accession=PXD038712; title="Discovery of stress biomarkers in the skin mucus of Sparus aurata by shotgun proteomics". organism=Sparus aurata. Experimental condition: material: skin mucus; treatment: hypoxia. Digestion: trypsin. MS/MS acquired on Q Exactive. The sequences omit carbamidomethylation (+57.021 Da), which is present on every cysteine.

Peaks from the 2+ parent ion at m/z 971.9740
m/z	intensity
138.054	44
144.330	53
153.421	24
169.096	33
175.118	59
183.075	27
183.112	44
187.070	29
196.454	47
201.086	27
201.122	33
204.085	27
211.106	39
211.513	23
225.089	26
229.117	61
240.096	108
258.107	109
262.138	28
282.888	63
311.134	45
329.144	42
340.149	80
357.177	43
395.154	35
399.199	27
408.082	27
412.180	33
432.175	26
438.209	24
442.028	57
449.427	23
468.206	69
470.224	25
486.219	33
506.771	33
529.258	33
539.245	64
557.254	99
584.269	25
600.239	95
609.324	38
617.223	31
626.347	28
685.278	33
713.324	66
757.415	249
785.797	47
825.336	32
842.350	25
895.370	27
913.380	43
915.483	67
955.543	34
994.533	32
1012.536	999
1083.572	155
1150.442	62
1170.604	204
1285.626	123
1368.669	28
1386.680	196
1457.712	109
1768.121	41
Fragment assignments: 169.096 int(AP); 175.118 y1+; 183.075 int(EA-H2O); 201.086 int(EA); 201.122 a2+; 211.106 b2-H2O+; 229.117 b2+; 240.096 int(EQ-H2O); 258.107 int(EQ); 311.134 int(EQA-H2O); 329.144 int(EQA); 340.149 b3-H2O+; 357.177 int(VEQ); 468.206 b4-H2O+; 470.224 int(PATEA); 486.219 b4+; 506.771 y10++; 529.258 a5+; 539.245 b5-H2O+; 557.254 b5+; 757.415 y7+; 842.350 b8-H2O+; 913.380 b9-H2O+; 915.483 y9+; 994.533 y10-H2O+; 1012.536 y10+; 1083.572 y11+; 1170.604 y12+; 1285.626 y13+; 1368.669 y14-H2O+; 1386.680 y14+; 1457.712 y15+
ID: EVEQATDSAPGTPATEALR (prob. 0.99)
Molecular formula: C80H131N23O33
Monoisotopic mass: 1941.9280 Da
Mass error: +2.8 ppm
Explained intensity: 73%
Bond coverage: 10 of 18
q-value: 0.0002
Source protein: Malonyl-CoA decarboxylase, mitochondrial (MLYCD, A0A671UW74)
Taxon: Sparus aurata
Precursor neutral mass: 1941.933 Da
Stretches of unproven order: E1-V2, E3-Q4, G11-T12, P13-L18